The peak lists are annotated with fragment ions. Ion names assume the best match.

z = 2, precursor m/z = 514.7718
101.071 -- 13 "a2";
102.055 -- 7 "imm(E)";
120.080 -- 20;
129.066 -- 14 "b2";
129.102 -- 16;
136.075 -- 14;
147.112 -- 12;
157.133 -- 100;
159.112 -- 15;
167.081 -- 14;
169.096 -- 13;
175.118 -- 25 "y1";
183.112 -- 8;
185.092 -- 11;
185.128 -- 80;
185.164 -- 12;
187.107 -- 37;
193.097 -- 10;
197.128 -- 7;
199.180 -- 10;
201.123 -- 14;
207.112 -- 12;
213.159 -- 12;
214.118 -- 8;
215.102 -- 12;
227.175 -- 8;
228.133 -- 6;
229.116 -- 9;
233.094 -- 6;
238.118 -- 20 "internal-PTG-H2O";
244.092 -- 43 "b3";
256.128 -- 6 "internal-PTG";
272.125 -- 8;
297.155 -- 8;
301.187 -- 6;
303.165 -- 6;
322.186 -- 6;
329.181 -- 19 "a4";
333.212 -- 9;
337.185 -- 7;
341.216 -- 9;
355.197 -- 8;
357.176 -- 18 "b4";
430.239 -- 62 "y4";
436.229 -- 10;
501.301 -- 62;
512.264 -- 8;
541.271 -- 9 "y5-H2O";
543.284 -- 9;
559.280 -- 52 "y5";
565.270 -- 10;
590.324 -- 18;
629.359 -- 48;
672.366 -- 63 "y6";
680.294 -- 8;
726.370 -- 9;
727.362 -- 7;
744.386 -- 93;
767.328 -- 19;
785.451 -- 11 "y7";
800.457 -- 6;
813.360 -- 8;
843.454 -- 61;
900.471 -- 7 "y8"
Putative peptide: GADLIEPTGR (prob. 99%)
Mods: none
Elemental formula: C43H73N13O16
Explained intensity: 29%
Source protein: Glutamyl-Q tRNA(Asp) synthetase (gluQ, Q9KUC7)
Organism: Vibrio cholerae
Residues the ladder does not order: G1-A2, P7-G9

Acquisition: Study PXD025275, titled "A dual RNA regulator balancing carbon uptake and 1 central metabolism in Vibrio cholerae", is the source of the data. Sample species: Vibrio cholerae O1 biovar El Tor str. N16961. Recorded for this sample: material: cell lysate immunoprecipitate; genotype: wild type with empty vector control; treatment: anti-FLAG pull-down; medium: LB; time: mid-log phase. Enzyme: trypsin. Acquired on Q Exactive Plus with HCD.